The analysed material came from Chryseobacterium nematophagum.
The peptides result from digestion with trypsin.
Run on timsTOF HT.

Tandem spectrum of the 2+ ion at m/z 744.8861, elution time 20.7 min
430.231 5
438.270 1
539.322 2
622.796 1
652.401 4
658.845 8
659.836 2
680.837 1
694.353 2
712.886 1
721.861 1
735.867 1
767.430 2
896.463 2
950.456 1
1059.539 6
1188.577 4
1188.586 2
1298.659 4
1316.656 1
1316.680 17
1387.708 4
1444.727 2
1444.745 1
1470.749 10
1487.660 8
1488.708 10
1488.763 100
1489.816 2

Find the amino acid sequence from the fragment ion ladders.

Neutral precursor mass: 1487.758 Da, from m/z 744.8861 at charge 2+.

The y series goes from the C-terminus, and its starting value is water plus a proton (19.018):
y 438.270: +419.252 = a gap, not read here
y 539.322: +101.052 = T
y 652.401: +113.079 = L/I
y 767.430: +115.029 = D
y 896.463: +129.033 = E
y 1059.539: +163.076 = Y
y 1188.577: +129.038 = E
y 1316.680: +128.103 = K
y 1387.708: +71.028 = A
Difference between MH+ and the last y ion: 101.06 = T

The b ladder begins at 1.007 (a proton) and is read from the N-terminus:
b 430.231: +429.224 = a gap, not read here
b 950.456: +520.225 = a gap, not read here

Putting the steps together: TAKEYEDLT{419.252}. This is not a full sequence. Any L could be I.

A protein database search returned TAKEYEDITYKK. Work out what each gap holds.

YKK weighs 419.253, for the gap of 419.252.
Peptide mass: 1487.751 Da (calculated).

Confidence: almost certain
Fragment assignments: 430.231 [b4], 438.270 [y3], 539.322 [y4], 652.401 [y5], 658.845 [y10^2+], 694.353 [y11^2+], 735.867 [prec-H2O^2+], 767.430 [y6], 896.463 [y7], 950.456 [b8], 1059.539 [y8], 1188.577 [y9], 1298.659 [y10-H2O], 1316.680 [y10], 1387.708 [y11], 1488.763 [prec]